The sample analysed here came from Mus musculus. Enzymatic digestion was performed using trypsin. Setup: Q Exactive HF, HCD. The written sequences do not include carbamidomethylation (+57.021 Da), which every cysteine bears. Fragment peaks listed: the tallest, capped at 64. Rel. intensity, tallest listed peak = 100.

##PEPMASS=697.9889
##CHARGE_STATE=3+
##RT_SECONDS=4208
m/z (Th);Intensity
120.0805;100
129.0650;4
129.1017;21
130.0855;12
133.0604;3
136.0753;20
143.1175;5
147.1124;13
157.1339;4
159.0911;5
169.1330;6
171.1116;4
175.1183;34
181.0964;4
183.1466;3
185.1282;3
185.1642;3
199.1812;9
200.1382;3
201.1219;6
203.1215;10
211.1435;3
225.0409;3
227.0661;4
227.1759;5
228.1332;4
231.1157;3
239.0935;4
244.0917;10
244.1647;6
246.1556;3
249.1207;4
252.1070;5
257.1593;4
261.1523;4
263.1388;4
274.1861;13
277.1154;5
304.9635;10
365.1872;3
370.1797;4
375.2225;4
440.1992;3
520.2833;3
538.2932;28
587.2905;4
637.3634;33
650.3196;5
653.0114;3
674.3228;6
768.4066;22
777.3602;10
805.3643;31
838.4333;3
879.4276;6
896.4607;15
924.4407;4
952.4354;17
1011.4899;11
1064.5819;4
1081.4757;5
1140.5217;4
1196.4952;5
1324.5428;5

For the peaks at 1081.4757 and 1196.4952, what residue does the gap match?
The residue matching the gap of 115.0195 is aspartate (D), residue mass 115.0269.

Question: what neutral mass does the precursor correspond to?
M = (m/z − 1.00728) × 3 = 2090.945 Da.

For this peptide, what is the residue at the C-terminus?
R (arginine).

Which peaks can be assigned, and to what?
175.1183 y1, 274.1861 y2, 538.2932 y4, 637.3634 y5, 768.4066 y6, 896.4607 y7, 1011.4899 y8, 1140.5217 y9, 587.2905 b5, 674.3228 b6, 805.3643 b7, 952.4354 b8, 1081.4757 b9, 1196.4952 b10, 1324.5428 b11, 257.1593 y2-NH3, 520.2833 y4-H2O, 879.4276 y7-NH3, 924.4407 a8, 201.1219 int TV, 203.1215 int MV-CO, 231.1157 int MV, 244.0917 int DQ, 249.1207 int FE-CO, 263.1388 int VY, 277.1154 int FE, 120.0805 imm. F, 136.0753 imm. Y

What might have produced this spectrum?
{"FARPDSMFEDQMVYTVR": "secure"}

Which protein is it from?
Amidophosphoribosyltransferase (Ppat, Q8CIH9), residues 287 to 303.